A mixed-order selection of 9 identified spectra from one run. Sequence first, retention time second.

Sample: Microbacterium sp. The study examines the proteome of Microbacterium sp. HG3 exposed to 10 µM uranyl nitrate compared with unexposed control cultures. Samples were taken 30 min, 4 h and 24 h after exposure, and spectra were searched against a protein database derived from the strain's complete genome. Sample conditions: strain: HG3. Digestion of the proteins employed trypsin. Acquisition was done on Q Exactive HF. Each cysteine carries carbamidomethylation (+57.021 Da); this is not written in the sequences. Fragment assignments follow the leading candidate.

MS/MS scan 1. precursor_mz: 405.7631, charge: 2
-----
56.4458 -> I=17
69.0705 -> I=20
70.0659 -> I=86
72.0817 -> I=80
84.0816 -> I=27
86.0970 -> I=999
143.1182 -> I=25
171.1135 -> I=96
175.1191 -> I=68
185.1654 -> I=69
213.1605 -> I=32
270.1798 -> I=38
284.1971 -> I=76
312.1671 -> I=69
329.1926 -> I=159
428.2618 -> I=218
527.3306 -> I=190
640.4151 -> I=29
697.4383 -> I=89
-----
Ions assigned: 70.0659 immonium P; 72.0817 immonium V; 86.0970 immonium L/I; 143.1182 a2; 171.1135 b2; 175.1191 y1; 185.1654 LV-CO internal; 213.1605 LV internal; 270.1798 GLV internal; 284.1971 b3; 312.1671 y3-NH3; 329.1926 y3; 428.2618 y4; 527.3306 y5; 640.4151 y6; 697.4383 y7
Proposed peptide: IGLVVPGR (99%)
RT (min): 44.8

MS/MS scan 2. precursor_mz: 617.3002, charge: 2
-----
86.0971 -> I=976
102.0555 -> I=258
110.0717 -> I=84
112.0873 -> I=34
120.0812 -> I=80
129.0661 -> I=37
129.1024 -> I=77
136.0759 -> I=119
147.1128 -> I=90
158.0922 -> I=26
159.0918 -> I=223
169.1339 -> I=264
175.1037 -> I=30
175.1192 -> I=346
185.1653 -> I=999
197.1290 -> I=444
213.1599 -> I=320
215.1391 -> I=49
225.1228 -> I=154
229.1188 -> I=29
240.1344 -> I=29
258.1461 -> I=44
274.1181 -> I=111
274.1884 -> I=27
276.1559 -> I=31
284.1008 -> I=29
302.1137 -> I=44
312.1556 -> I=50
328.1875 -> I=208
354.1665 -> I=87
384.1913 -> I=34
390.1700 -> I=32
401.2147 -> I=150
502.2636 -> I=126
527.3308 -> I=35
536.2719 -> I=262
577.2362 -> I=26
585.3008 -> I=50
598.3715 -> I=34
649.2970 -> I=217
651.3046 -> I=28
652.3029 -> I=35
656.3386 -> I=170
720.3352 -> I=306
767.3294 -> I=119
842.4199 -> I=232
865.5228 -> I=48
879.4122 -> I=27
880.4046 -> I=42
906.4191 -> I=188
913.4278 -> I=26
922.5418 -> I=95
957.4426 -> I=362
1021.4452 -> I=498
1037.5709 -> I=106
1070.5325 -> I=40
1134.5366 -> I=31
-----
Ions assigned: 86.0971 immonium L/I; 102.0555 immonium E; 112.0873 immonium R-NH3; 158.0922 y1-NH3; 159.0918 immonium W; 175.1192 y1; 185.1653 a2; 213.1599 b2; 229.1188 LD internal; 274.1181 DW-CO internal; 302.1137 DW internal; 328.1875 b3; 384.1913 y3-NH3; 401.2147 y3; 502.2636 y4; 585.3008 b5; 649.2970 y5; 656.3386 y6-CH4SO; 720.3352 y6; 842.4199 y7-CH4SO; 906.4191 y7; 957.4426 y8-CH4SO; 1021.4452 y8; 1070.5325 y9-CH4SO; 1134.5366 y9
Proposed peptide: VLDWAM[Oxidation]TPER (99%)
RT (min): 49.3

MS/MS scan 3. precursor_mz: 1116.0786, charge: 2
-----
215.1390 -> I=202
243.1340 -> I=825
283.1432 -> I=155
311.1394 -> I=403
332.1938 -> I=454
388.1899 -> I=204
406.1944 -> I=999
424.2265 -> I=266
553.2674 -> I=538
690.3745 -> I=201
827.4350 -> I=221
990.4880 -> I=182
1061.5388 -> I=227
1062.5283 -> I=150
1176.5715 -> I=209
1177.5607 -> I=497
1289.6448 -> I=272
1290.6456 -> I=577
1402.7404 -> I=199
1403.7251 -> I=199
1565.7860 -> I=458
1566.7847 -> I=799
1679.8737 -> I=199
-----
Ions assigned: 215.1390 a2; 243.1340 b2; 283.1432 YF-CO internal; 311.1394 YF internal; 332.1938 y3; 388.1899 b3-H2O; 406.1944 b3; 553.2674 b4; 690.3745 y7; 827.4350 y8; 990.4880 y9; 1061.5388 y10; 1176.5715 y11; 1289.6448 y12; 1402.7404 y13; 1565.7860 y14; 1566.7847 y14 13C
Proposed peptide: ELYFIYLLDAYHSTGIGQK (99%)
RT (min): 112.3

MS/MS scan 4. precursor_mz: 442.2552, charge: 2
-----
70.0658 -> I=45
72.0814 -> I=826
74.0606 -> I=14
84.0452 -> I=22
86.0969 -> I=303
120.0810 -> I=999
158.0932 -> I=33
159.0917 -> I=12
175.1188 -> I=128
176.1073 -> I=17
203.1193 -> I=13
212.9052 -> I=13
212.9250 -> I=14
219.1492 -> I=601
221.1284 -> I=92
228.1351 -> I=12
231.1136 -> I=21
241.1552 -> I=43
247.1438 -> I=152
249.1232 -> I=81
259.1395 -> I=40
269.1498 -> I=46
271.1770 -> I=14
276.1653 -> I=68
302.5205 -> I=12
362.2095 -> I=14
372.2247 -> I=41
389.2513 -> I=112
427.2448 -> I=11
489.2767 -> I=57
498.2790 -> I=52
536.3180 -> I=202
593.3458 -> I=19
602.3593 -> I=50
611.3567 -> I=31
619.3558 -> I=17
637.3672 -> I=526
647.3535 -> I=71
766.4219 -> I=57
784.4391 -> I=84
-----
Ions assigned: 72.0814 immonium V; 74.0606 immonium T; 86.0969 immonium L/I; 120.0810 immonium F; 158.0932 y1-NH3; 175.1188 y1; 219.1492 a2; 221.1284 FT-CO internal; 231.1136 FT-H2O internal; 247.1438 b2; 249.1232 FT internal; 259.1395 y2-NH3; 276.1653 y2; 362.2095 TFL internal; 372.2247 y3-NH3; 389.2513 y3; 536.3180 y4; 619.3558 y5-H2O; 637.3672 y5; 766.4219 y6-H2O; 784.4391 y6
Proposed peptide: VFTFLTR (99%)
RT (min): 65.5

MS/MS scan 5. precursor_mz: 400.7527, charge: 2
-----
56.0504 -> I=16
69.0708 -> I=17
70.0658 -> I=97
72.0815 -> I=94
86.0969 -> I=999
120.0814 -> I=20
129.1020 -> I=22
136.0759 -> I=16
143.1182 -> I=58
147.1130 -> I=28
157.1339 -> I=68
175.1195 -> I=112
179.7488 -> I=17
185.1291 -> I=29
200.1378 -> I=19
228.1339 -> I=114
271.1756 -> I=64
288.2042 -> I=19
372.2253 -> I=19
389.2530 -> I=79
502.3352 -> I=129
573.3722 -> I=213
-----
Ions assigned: 86.0969 immonium L/I; 157.1339 IA-CO internal; 175.1195 y1; 185.1291 IA internal; 200.1378 a3; 228.1339 b3; 271.1756 y2-NH3; 288.2042 y2; 372.2253 y3-NH3; 389.2530 y3; 502.3352 y4; 573.3722 y5
Proposed peptide: GGIALTIR (99%)
RT (min): 44.9

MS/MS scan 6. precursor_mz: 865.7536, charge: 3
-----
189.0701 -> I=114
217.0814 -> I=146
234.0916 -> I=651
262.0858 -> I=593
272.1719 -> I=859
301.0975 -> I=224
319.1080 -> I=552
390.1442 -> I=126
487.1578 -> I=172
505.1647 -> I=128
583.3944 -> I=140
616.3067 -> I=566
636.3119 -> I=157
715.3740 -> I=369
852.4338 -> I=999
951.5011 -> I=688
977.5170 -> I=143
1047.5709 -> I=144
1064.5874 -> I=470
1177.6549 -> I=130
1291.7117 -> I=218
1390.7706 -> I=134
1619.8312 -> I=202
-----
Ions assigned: 234.0916 a2; 262.0858 b2; 272.1719 y2; 301.0975 b3-H2O; 319.1080 b3; 390.1442 b4; 487.1578 b5-H2O; 616.3067 y5; 715.3740 y6; 852.4338 y7; 951.5011 y8; 1064.5874 y9; 1291.7117 y11; 1390.7706 y12
Proposed peptide: CTGADAEGTLNDVNLLVHVSQEPR (99%)
RT (min): 79.0

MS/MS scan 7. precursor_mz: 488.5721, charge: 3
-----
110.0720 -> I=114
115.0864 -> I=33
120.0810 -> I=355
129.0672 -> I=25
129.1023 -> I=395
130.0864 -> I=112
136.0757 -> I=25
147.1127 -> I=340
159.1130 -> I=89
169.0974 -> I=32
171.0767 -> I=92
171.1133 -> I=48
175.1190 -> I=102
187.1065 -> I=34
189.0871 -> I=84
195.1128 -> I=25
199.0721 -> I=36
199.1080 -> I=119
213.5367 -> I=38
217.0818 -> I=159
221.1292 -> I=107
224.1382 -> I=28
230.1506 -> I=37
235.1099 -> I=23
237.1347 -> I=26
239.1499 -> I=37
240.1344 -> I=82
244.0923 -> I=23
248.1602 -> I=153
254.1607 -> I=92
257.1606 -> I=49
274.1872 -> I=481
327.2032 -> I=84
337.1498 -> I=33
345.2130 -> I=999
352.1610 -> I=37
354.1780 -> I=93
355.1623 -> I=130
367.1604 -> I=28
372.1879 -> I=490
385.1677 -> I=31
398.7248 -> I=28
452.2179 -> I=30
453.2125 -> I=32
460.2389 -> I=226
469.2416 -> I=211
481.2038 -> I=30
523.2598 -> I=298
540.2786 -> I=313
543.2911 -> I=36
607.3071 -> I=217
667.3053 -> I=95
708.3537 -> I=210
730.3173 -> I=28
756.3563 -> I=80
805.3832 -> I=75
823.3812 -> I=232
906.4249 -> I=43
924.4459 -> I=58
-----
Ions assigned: 120.0810 b2-H2O++; 129.1023 y1-H2O; 130.0864 y1-NH3; 147.1127 y1; 169.0974 PA internal; 171.1133 PT-CO internal; 189.0871 TD-CO internal; 199.0721 TD-H2O internal; 199.1080 PT internal; 217.0818 TD internal; 230.1506 y2-H2O; 239.1499 b2-H2O; 240.1344 b2-NH3; 244.0923 QD internal; 248.1602 y2; 257.1606 b2; 327.2032 y3-H2O; 345.2130 y3; 354.1780 b3-H2O; 355.1623 b3-NH3; 372.1879 b3; 452.2179 b4-NH3; 460.2389 y4; 469.2416 b4; 540.2786 b5; 607.3071 y5; 708.3537 y6; 756.3563 b7; 823.3812 y7; 906.4249 y8-H2O
Proposed peptide: KQDPATDTFDPTK (99%)
RT (min): 19.6

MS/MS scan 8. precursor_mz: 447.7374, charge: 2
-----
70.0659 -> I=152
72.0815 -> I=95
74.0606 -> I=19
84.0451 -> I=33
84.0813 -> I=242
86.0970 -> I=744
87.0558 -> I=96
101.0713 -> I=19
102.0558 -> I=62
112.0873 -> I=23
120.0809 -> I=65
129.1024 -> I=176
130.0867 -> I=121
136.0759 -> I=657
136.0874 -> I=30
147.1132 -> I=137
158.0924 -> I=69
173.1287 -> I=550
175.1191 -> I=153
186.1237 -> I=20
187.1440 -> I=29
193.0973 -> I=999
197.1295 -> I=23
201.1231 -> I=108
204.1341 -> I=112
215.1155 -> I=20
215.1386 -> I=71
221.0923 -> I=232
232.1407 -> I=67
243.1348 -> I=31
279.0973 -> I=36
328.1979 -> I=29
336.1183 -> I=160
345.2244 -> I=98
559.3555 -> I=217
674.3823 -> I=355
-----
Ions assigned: 74.0606 immonium T; 86.0970 immonium L/I; 112.0873 immonium R-NH3; 136.0759 immonium Y; 158.0924 y1-NH3; 175.1191 y1; 187.1440 LT-CO internal; 193.0973 a2; 197.1295 LT-H2O internal; 215.1155 y2-NH3; 215.1386 LT internal; 221.0923 b2; 232.1407 y2; 279.0973 YD internal; 328.1979 y3-NH3; 336.1183 b3; 345.2244 y3; 559.3555 y5; 674.3823 y6
Proposed peptide: GYDLTLGR (98%)
RT (min): 45.6

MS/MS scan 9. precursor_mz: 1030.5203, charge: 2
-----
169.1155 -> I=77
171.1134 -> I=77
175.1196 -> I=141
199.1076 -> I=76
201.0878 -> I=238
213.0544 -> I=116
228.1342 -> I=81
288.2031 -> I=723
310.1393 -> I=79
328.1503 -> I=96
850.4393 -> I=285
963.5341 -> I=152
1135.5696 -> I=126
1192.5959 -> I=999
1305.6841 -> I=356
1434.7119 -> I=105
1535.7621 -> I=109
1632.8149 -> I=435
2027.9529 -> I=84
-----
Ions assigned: 171.1134 IG internal; 175.1196 y1; 199.1076 PT internal; 201.0878 b2; 228.1342 IN internal; 288.2031 y2; 310.1393 PTE-H2O internal; 328.1503 PTE internal; 850.4393 y8; 963.5341 y9; 1135.5696 y11; 1192.5959 y12; 1305.6841 y13; 1434.7119 y14; 1535.7621 y15; 1632.8149 y16
Proposed peptide: EAINPTEIGGDISGGVFDIR (99%)
RT (min): 98.0